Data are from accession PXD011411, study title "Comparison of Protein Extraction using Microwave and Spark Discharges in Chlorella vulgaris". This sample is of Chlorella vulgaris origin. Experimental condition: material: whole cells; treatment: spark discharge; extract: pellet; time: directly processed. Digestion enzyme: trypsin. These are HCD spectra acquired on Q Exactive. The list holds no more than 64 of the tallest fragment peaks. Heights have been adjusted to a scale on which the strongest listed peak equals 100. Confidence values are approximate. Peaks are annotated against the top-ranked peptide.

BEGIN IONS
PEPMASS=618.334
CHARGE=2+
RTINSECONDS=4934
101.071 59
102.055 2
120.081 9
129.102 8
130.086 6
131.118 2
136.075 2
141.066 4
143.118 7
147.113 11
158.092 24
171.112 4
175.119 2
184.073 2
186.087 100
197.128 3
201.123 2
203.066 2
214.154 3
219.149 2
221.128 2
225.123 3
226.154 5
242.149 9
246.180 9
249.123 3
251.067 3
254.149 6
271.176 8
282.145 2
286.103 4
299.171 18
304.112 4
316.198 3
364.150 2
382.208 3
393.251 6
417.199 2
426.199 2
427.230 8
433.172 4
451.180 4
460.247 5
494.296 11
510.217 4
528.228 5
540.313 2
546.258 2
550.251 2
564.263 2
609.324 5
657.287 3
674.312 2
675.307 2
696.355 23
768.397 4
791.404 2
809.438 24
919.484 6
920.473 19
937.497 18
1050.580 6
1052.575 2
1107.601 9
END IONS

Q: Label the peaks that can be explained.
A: 147.113 y1, 246.180 y2, 393.251 y3, 494.296 y4, 609.324 y5, 696.355 y6, 809.438 y7, 937.497 y8, 1050.580 y9, 1107.601 y10, 186.087 b2, 299.171 b3, 427.230 b4, 540.313 b5, 129.102 y1-18, 130.086 y1-17, 919.484 y8-18, 920.473 y8-17, 460.247 y8-18^2, 101.071 a1, 158.092 a2, 271.176 a3, 143.118 int GI-28, 171.112 int GI, 201.123 int LS, 203.066 int SD, 214.154 int IQ-28, 221.128 int TF-28, 242.149 int IQ, 249.123 int TF, 286.103 int SDT-18, 304.112 int SDT, 364.150 int DTF, 417.199 int LSDT, 451.180 int SDTF, 120.081 imm(F)

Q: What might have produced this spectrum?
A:
* [Carbamidomethyl]-AGIQLSDTFVK	90%